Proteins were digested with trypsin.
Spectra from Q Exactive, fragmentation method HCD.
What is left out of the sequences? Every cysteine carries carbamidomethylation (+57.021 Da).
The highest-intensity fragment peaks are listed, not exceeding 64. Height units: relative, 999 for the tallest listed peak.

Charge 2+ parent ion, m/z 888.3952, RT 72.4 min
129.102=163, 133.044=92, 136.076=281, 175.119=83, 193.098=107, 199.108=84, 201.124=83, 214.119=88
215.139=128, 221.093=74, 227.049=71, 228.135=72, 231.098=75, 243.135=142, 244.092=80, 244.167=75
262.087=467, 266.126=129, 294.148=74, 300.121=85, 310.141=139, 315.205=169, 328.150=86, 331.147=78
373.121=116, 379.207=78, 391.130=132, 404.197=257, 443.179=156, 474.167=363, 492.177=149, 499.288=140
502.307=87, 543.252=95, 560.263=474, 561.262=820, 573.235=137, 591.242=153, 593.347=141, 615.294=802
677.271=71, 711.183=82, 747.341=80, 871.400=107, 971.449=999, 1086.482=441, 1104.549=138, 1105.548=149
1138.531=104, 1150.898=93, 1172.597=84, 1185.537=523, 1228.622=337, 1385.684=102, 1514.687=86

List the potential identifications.
TCETVVDPCVPNPCK
Certainty: 0.99

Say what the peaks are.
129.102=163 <y1-H2O>, 133.044=92 <imm. C(cam)>, 136.076=281 <?>, 175.119=83 <?>, 193.098=107 <?>, 199.108=84 <?>, 201.124=83 <TV internal>, 214.119=88 <?>
215.139=128 <?>, 221.093=74 <?>, 227.049=71 <?>, 228.135=72 <?>, 231.098=75 <ET internal>, 243.135=142 <?>, 244.092=80 <?>, 244.167=75 <?>
262.087=467 <b2>, 266.126=129 <?>, 294.148=74 <?>, 300.121=85 <?>, 310.141=139 <?>, 315.205=169 <?>, 328.150=86 <?>, 331.147=78 <?>
373.121=116 <b3-H2O>, 379.207=78 <?>, 391.130=132 <b3>, 404.197=257 <y3>, 443.179=156 <?>, 474.167=363 <b4-H2O>, 492.177=149 <b4>, 499.288=140 <?>
502.307=87 <?>, 543.252=95 <?>, 560.263=474 <?>, 561.262=820 <?>, 573.235=137 <b5-H2O>, 591.242=153 <b5>, 593.347=141 <?>, 615.294=802 <y5>
677.271=71 <?>, 711.183=82 <?>, 747.341=80 <?>, 871.400=107 <?>, 971.449=999 <y8>, 1086.482=441 <y9>, 1104.549=138 <?>, 1105.548=149 <?>
1138.531=104 <?>, 1150.898=93 <?>, 1172.597=84 <?>, 1185.537=523 <y10>, 1228.622=337 <?>, 1385.684=102 <?>, 1514.687=86 <y13>

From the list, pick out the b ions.
b2, b3, b4 and b5.